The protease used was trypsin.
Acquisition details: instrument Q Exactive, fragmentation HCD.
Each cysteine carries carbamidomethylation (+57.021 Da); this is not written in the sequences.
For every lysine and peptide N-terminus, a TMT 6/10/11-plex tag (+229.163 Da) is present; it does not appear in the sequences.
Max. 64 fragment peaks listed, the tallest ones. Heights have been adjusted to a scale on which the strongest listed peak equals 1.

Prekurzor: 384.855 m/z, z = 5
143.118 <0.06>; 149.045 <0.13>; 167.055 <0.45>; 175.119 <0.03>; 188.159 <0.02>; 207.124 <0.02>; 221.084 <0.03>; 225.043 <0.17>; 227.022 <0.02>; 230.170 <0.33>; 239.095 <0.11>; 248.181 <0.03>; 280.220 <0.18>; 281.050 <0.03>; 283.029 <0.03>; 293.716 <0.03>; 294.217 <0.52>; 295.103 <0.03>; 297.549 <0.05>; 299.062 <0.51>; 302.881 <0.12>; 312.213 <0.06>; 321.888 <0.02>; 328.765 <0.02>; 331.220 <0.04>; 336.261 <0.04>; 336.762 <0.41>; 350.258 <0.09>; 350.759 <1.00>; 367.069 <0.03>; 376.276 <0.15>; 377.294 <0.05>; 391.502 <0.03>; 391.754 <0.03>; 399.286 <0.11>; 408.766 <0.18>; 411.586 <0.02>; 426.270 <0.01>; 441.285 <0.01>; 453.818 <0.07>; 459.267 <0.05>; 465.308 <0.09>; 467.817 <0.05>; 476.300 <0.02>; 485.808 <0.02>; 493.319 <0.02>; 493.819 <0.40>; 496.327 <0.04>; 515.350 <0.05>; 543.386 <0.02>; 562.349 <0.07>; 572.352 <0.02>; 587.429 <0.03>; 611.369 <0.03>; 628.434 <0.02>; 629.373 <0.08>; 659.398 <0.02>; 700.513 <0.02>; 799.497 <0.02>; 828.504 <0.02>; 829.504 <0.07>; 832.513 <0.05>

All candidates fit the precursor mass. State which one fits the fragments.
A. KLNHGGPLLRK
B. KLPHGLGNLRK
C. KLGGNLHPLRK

Candidate B, KLPHGLGNLRK.

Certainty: firm, 99%
Explained peaks: {"y1+": 376.276, "y5++": 408.766, "y6++": 465.308, "y7++": 493.819, "y8++": 562.349, "b1+": 587.429, "b1++": 294.217, "b2+": 700.513, "b2++": 350.759, "b3++": 399.286, "b4++": 467.817, "b4+++": 312.213, "b5++": 496.327, "b5+++": 331.220, "y2-NH3+": 515.350, "y3-NH3+": 628.434, "y5-NH3+": 799.497, "whole tag": 230.170}